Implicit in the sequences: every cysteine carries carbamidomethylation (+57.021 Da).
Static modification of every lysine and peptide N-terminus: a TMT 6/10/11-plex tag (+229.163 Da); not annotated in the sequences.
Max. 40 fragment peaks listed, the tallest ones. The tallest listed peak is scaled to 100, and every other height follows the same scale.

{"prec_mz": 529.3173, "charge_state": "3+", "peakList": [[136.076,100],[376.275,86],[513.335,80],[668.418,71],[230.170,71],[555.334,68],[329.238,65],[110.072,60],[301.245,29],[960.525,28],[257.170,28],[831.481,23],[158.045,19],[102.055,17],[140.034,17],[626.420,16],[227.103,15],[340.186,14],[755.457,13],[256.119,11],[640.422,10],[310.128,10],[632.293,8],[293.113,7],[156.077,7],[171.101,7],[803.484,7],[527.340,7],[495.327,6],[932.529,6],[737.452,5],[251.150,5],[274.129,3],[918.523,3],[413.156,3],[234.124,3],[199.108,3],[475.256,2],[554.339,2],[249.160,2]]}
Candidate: VPELYEIHK - 99%
PTMs: only the fixed ones | Molecular formula: C69[13C]8H122N14[15N]2O19 | Share of listed intensity explained: 91% | Bond coverage: 7 of 8 | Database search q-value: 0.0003 | Protein: Breakpoint cluster region protein (BCR, P11274) | Location: 550-558 | Protein's organism: Homo sapiens
Labelled peaks: 102.055 is Imm-E, 110.072 is Imm-H, 136.076 is Imm-Y, 199.108 is int(PE-CO), 227.103 is int(PE), 230.170 is tag ion, 251.150 is int(IH), 257.170 is y2^2+, 293.113 is int(YE), 301.245 is a1, 329.238 is b1, 340.186 is int(PEL), 376.275 is y1, 495.327 is y2-H2O, 513.335 is y2, 527.340 is a3, 555.334 is b3, 626.420 is y3, 632.293 is int(PELYE), 640.422 is a4, 668.418 is b4, 737.452 is y4-H2O, 755.457 is y4, 803.484 is a5, 831.481 is b5, 918.523 is y5, 932.529 is a6, 960.525 is b6

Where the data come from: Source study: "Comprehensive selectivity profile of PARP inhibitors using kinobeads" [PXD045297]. Organism(s): Homo sapiens. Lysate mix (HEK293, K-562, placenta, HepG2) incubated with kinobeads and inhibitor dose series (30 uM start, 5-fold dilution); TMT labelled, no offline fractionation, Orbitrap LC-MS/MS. Conditions of this sample: material: lysate mix of HEK293, K-562, HepG2 cells and placenta; method: kinobeads pull-down, TMT labelled. The proteins underwent trypsin digestion.